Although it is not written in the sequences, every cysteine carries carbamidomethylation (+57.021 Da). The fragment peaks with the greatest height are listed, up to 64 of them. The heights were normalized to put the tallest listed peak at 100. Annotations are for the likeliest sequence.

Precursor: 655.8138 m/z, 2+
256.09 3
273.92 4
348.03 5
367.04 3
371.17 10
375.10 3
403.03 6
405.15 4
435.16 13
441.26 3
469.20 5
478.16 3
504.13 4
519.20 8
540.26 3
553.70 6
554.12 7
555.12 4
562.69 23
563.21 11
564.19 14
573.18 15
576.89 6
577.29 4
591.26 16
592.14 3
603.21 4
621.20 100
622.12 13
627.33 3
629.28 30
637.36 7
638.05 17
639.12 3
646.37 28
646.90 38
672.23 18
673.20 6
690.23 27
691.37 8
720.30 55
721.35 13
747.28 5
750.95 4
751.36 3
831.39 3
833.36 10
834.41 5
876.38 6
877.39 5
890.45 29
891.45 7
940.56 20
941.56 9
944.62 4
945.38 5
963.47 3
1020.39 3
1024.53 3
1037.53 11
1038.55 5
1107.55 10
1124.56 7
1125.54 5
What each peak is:
256.09,b(3)-H2O
348.03,y(4)
403.03,b(4)-H2O
435.16,y(5)
478.16,b(5)
519.20,y(11)^2
562.69,y(12)^2
563.21,a(6)
564.19,y(6)
573.18,b(6)-H2O
591.26,b(6)
592.14,b(6) M+1
603.21,y(7)-H2O
621.20,y(7)
622.12,y(7) M+1
627.33,y(13)^2
646.90,precursor-H2O^2
672.23,b(7)-H2O
673.20,b(7)-H2O M+1
690.23,b(7)
691.37,b(7) M+1
720.30,y(8)
721.35,y(8) M+1
747.28,b(8)
833.36,y(9)
834.41,y(9) M+1
876.38,b(9)
890.45,y(10)
891.45,y(10) M+1
945.38,b(10)-H2O
963.47,b(10)
1020.39,b(11)
1037.53,y(11)
1038.55,y(11) M+1
1107.55,b(12) or y(12)-NH3
1124.56,y(12)
1125.54,y(12) M+1
Match: GESFGLVGESGSGK (0.99)
Modified residues: none
Monoisotopic mass: 1309.6150 Da
Mass error: -1.5 ppm
Explained intensity: 72%
Order taken from the database: S12-K14

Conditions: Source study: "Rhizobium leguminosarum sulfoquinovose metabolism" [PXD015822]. The biological material was derived from Rhizobium cf. leguminosarum. Experimental condition: material: whole cell lysate; treatment: sulfoquinovose. Enzyme used for proteolysis: trypsin. Run on LTQ Orbitrap Elite, fragmented with CID. Fragment m/z values are accurate only to about 0.5.